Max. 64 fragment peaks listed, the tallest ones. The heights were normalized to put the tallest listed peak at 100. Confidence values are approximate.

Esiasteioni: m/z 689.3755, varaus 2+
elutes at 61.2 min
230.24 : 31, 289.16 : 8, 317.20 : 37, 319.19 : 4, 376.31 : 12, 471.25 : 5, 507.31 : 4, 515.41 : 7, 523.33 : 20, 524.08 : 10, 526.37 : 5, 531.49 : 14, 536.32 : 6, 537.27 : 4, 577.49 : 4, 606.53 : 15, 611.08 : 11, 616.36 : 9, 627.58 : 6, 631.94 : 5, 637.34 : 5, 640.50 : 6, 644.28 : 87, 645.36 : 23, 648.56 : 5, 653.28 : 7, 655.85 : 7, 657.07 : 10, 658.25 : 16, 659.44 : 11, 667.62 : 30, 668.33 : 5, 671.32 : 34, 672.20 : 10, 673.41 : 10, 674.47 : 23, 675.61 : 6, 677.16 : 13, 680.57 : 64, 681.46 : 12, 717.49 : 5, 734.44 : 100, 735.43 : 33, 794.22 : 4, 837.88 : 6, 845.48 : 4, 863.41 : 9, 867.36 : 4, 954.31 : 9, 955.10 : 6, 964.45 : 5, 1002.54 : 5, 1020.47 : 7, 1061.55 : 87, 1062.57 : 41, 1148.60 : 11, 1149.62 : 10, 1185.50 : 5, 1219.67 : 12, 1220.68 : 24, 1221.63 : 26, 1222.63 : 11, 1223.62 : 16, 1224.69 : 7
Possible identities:
  (tmt)-SPTEPTC(cam)K(tmt), probability 0.99
Modifications: a TMT 6/10/11-plex tag on the N-terminus, carbamidomethylation on C7 and a TMT 6/10/11-plex tag on K8
Elemental formula: C53[13C]8H102N12[15N]2O19S
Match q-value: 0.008
Source protein: Bridge-like lipid transfer protein family member 1 (BLTP1, Q2LD37)
Residues: 2737-2744
Species: Homo sapiens
Measured neutral mass: 1376.736 Da
Order taken from the database: none
Peak annotations: 734.44 y4 | 644.28 b4 | 1061.55 y7 | 680.57 precursor-18^2+ | 1062.57 y7 isotope | 317.20 b1 | 735.43 y4 isotope | 645.36 b4 isotope | 531.49 y7^2+ | 376.31 y1 | 616.36 a4 | 863.41 y5 | 289.16 a1 | 515.41 b3 | 536.32 y2 | 964.45 y6 | 637.34 y3 | 717.49 y4-17 | 1002.54 b7 | 845.48 y5-18

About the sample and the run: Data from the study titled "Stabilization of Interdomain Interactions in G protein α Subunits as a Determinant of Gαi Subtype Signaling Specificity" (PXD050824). The sample derives from Homo sapiens. Peptides were generated by digestion with trypsin. The spectra come from Orbitrap Fusion, and fragmentation was by CID. MS2 resolution: low (0.5 m/z tolerance).